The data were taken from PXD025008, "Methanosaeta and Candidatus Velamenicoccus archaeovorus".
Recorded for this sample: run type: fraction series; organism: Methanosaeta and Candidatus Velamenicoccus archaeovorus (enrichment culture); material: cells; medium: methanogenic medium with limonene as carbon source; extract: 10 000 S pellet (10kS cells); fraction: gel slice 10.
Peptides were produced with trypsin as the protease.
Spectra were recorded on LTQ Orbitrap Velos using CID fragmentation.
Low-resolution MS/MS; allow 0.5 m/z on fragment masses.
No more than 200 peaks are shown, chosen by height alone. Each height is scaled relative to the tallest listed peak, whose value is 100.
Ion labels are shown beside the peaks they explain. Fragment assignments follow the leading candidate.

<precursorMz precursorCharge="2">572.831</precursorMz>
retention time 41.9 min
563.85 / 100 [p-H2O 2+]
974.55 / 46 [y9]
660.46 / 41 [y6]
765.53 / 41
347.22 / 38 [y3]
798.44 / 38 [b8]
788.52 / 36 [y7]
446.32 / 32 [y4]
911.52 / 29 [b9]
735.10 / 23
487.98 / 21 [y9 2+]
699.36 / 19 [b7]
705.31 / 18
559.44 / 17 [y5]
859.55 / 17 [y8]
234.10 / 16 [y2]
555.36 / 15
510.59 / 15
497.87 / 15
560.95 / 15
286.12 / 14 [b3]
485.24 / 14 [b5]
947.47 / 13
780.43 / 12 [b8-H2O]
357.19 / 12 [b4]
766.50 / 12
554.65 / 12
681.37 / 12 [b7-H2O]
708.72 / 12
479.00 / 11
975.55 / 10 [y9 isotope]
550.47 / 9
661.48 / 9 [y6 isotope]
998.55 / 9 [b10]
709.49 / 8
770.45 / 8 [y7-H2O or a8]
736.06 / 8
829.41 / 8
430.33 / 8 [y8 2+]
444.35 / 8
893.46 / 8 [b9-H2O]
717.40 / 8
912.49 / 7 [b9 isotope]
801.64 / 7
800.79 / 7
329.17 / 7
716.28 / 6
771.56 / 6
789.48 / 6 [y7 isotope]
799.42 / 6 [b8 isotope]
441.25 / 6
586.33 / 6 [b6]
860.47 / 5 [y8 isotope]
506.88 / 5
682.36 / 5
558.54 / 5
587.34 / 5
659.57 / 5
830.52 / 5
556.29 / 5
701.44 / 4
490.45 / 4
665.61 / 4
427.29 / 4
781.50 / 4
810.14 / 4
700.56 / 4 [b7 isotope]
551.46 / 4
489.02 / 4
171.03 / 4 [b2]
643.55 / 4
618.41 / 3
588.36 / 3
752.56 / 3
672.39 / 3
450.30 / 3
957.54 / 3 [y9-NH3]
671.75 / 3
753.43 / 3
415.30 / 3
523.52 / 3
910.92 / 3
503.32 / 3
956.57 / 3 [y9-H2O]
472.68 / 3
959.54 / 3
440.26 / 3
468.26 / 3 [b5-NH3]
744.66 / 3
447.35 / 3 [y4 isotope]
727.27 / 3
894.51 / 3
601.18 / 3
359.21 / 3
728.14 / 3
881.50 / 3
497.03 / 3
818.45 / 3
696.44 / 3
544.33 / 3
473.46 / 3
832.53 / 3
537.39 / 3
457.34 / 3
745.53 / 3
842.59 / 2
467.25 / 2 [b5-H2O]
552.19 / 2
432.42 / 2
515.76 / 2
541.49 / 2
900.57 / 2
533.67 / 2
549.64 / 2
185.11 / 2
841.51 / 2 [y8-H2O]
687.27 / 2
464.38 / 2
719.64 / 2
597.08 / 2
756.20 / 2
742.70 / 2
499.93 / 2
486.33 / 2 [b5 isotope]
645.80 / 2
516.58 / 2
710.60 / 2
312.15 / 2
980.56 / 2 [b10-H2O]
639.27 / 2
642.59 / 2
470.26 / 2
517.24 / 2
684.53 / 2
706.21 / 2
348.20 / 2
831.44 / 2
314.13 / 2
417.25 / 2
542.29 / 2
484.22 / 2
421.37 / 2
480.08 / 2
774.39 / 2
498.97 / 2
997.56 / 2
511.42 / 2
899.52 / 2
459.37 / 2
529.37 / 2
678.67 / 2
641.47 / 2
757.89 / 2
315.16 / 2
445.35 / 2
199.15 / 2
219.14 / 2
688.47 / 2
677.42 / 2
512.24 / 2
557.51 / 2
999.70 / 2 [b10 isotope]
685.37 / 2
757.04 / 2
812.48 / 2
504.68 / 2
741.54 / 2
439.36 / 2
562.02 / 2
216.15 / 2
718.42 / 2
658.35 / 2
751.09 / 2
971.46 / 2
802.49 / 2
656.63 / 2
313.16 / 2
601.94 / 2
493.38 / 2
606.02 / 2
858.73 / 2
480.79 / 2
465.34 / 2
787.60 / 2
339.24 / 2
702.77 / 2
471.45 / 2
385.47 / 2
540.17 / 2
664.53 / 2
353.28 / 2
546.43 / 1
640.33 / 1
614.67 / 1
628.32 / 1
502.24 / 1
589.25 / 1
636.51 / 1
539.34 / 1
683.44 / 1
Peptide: GLDAQTLVISK
How sure: 0.99
Modifications: none
Elemental formula: C50H89N13O17
Share of listed intensity explained: 51%
Bond coverage: 9 of 10
Measured neutral mass: 1143.647 Da
Residues the ladder does not order: G1-L2